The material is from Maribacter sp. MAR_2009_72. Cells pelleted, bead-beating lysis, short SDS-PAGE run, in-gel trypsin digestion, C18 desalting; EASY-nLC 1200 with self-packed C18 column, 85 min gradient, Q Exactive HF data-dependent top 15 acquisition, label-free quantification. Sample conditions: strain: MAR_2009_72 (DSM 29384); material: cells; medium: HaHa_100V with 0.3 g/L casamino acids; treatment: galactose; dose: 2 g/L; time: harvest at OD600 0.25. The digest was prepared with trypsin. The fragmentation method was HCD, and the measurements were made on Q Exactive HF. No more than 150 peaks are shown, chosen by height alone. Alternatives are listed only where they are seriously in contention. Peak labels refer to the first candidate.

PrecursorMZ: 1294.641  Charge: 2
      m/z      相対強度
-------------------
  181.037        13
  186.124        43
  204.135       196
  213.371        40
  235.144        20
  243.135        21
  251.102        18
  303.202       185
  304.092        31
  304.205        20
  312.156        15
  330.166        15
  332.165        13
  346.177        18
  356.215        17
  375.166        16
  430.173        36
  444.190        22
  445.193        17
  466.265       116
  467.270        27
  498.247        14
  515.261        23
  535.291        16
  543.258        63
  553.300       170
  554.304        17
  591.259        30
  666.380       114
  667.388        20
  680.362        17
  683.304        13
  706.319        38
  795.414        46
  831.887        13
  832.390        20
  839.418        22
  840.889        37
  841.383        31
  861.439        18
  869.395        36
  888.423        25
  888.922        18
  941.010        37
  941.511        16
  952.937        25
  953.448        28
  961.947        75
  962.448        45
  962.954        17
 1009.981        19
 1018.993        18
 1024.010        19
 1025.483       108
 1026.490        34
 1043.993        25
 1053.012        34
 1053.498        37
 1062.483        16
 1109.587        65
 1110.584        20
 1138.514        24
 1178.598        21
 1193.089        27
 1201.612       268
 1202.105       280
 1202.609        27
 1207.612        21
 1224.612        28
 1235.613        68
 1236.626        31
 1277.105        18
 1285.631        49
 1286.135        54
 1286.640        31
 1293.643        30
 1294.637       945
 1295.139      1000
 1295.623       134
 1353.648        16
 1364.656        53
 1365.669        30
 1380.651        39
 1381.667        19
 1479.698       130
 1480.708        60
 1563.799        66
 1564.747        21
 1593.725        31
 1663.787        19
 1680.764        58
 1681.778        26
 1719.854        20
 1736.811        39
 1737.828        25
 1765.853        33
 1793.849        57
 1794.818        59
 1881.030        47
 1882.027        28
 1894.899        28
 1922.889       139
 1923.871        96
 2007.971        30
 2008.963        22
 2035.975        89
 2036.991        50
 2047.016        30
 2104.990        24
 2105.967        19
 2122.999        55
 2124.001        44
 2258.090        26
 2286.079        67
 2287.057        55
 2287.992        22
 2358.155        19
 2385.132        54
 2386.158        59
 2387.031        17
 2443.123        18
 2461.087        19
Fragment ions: 186.12: y2-H2O | 204.14: y2 | 243.14: internal IE | 251.10: internal SY | 303.20: y3 | 304.21: y3 isotope | 312.16: internal SLE-H2O | 330.17: internal SLE | 356.22: internal LEI | 430.17: b4 | 466.27: y4 | 467.27: y4 isotope | 515.26: a5 | 535.29: y5-H2O | 543.26: b5 | 553.30: y5 | 554.30: y5 isotope | 666.38: y6 | 667.39: y6 isotope | 706.32: b6 | 795.41: y7 | 831.89: b14-H2O^2+ | 832.39: b14-H2O^2+ isotope | 840.89: b14^2+ | 841.38: a7 | 869.40: b7 | 888.42: b15-H2O^2+ | 888.92: b15-H2O^2+ isotope | 952.94: b16-H2O^2+ | 961.95: b16^2+ | 962.45: b16^2+ isotope | 962.95: b16^2+ 2nd isotope | 1009.98: b17-NH3^2+ | 1025.48: b8 | 1026.49: b8 isotope | 1053.01: b18-H2O^2+ | 1053.50: b18-NH3^2+ | 1109.59: y10 | 1110.58: y10 isotope | 1193.09: b20^2+ | 1201.61: y20^2+ | 1202.11: y20^2+ isotope | 1202.61: y20^2+ 2nd isotope | 1224.61: y11 | 1235.61: b10 | 1236.63: b10 isotope | 1285.63: precursor-H2O^2+ | 1286.14: precursor-H2O^2+ isotope | 1286.64: precursor-H2O^2+ 2nd isotope | 1294.64: precursor^2+ | 1295.14: precursor^2+ isotope | 1353.65: y12 | 1364.66: b11 | 1365.67: b11 isotope | 1479.70: b12 | 1480.71: b12 isotope | 1563.80: y14 | 1593.73: b13 | 1680.76: b14 | 1681.78: b14 isotope | 1765.85: a15 | 1793.85: b15 | 1894.90: a16 | 1922.89: b16 | 2007.97: a17 | 2008.96: a17 isotope | 2035.98: b17 | 2036.99: b17 isotope | 2104.99: b18-H2O | 2105.97: b18-NH3 | 2123.00: b18 | 2124.00: b18 isotope | 2286.08: b19 | 2385.13: b20
Putative peptide: ADWGLYYRPIEDNSLEISYVGK - tentative; else ADWGLYYRPIEDNSLELSYVGK - tentative
Observed mass: 2587.267 Da